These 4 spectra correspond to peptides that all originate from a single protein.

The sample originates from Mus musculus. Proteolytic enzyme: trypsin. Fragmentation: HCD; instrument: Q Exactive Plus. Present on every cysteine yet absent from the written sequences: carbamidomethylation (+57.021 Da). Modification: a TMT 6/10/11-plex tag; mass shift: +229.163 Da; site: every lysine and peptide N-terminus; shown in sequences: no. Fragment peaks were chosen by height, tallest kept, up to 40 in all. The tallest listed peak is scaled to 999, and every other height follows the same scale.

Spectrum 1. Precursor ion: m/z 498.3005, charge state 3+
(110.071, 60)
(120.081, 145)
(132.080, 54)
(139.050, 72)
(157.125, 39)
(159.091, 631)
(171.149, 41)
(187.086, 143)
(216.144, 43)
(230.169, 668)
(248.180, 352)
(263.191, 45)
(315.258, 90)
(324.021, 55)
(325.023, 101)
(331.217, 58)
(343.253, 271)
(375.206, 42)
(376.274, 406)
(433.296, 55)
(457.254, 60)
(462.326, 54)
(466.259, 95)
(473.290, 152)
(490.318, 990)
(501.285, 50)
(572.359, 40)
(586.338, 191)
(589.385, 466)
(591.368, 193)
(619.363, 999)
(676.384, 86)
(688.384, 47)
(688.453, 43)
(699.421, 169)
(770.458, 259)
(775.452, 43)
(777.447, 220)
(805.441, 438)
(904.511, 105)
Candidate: LFEWVVNK
Match confidence: firm, 99%
Annotation:
imm(F): 120.081
imm(W): 159.091
cleaved tag: 230.169
a_1+: 315.258
b_1+: 343.253
y_1+: 376.274
a_2+: 462.326
y_2-NH3+: 473.290
b_2+: 490.318
y_3-NH3+: 572.359
y_3+: 589.385
a_3+: 591.368
b_3+: 619.363
y_4+: 688.453
a_4+: 777.447
b_4+: 805.441
b_5+: 904.511

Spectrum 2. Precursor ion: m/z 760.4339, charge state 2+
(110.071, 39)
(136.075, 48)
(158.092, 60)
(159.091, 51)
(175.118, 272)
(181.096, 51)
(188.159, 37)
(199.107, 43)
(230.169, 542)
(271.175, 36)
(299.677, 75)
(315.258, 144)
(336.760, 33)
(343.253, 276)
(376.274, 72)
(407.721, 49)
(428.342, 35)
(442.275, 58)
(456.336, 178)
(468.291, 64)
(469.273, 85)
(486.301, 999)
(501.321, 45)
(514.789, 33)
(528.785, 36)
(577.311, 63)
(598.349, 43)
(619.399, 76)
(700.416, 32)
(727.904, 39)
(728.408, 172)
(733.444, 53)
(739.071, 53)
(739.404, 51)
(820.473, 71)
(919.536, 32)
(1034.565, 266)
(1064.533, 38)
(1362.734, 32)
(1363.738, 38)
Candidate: LLYNSVDPTLR
Match confidence: firm, 99%
Annotation:
imm(Y): 136.075
y_1-NH3+: 158.092
y_1+: 175.118
internal-PT-H2O: 181.096
internal-PT: 199.107
cleaved tag: 230.169
y_2-NH3+: 271.175
a_1+: 315.258
b_1+: 343.253
a_2+: 428.342
b_2+: 456.336
y_4-H2O+: 468.291
y_4-NH3+: 469.273
y_4+: 486.301
b_3+: 619.399
b_4+: 733.444
b_5+: 820.473
b_6+: 919.536
b_7+: 1034.565
y_9+: 1064.533

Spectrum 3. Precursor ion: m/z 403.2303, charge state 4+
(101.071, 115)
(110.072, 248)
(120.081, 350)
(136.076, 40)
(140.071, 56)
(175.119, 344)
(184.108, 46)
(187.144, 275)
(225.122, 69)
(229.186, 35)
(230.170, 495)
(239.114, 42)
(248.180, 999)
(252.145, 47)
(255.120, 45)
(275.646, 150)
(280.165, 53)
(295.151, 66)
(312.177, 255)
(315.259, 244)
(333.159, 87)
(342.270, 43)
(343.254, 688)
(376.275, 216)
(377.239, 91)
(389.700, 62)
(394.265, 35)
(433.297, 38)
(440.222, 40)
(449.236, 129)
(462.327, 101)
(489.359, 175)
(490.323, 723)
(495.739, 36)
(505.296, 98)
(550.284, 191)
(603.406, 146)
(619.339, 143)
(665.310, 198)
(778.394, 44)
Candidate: IFLQTLDTHHR
Match confidence: firm, 99%
Annotation:
imm(Q): 101.071
imm(H): 110.072
imm(F): 120.081
y_1+: 175.119
y_3++: 225.122
cleaved tag: 230.170
internal-TH: 239.114
y_4++: 275.646
y_2-NH3+: 295.151
y_2+: 312.177
a_1+: 315.259
y_5++: 333.159
b_1+: 343.254
y_6++: 389.700
y_7++: 440.222
y_3+: 449.236
a_2+: 462.327
b_2+: 490.323
y_8-NH3++: 495.739
y_4+: 550.284
b_3+: 603.406
y_5+: 665.310
y_6+: 778.394

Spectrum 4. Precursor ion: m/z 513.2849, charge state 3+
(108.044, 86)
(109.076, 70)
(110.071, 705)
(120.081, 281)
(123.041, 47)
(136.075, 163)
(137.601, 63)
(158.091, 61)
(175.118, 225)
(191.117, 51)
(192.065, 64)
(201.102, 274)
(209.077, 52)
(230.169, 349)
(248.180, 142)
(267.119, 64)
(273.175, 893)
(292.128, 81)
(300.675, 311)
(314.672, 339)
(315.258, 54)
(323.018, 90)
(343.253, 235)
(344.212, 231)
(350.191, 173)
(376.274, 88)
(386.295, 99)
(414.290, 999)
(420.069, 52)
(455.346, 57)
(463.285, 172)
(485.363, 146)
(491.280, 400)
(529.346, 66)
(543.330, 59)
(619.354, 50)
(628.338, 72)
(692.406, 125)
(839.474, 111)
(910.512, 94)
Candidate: NFHAFYQLLR
Match confidence: firm, 99%
Annotation:
imm(H): 110.071
imm(F): 120.081
imm(Y): 136.075
y_1-NH3+: 158.091
y_1+: 175.118
cleaved tag: 230.169
internal-YQ: 292.128
b_3++: 314.672
b_1+: 344.212
b_4++: 350.191
a_2+: 463.285
b_2+: 491.280
y_4+: 529.346
b_3+: 628.338
y_5+: 692.406
y_6+: 839.474
y_7+: 910.512

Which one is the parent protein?
Unconventional myosin-Ig (Myo1g, Q5SUA5).

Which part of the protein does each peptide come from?
NFHAFYQLLR (206-215), LFEWVVNK (369-376), IFLQTLDTHHR (488-498), LLYNSVDPTLR (552-562).

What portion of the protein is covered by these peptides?
40 of 1024 residues; coverage 4%.